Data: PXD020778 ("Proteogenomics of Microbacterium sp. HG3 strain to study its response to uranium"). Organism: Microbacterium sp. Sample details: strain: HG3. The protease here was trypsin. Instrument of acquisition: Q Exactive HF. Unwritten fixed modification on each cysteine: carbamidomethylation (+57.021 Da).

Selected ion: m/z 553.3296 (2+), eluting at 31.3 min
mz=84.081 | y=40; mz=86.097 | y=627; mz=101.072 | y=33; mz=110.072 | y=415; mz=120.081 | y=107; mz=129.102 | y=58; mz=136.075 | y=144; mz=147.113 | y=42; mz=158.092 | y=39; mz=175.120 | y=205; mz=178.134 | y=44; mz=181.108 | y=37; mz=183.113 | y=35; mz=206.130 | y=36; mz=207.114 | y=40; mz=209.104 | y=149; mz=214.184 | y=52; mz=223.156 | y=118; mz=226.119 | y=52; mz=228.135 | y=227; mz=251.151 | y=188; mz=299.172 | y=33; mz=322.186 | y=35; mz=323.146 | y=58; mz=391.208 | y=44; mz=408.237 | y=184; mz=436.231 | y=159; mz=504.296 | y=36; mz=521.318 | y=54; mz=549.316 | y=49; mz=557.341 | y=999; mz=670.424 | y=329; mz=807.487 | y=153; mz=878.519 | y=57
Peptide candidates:
  LNAHLPLATR | 0.99
Calculated mass: 1104.6404 Da; Error: +3.9 ppm; Matched intensity: 84%; Backbone bonds with an ion: 5 of 9; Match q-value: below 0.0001
Fragment annotation:
immonium L/I: 86.10
immonium H: 110.07
y1-NH3: 158.09
y1: 175.12
internal AH-CO: 181.11
internal AH: 209.10
internal HL-CO: 223.16
b2: 228.14
internal HL: 251.15
b3: 299.17
internal AHL: 322.19
internal NAH: 323.15
a4: 408.24
b4: 436.23
a5: 521.32
b5: 549.32
y5: 557.34
y6: 670.42
y7: 807.49
y8: 878.52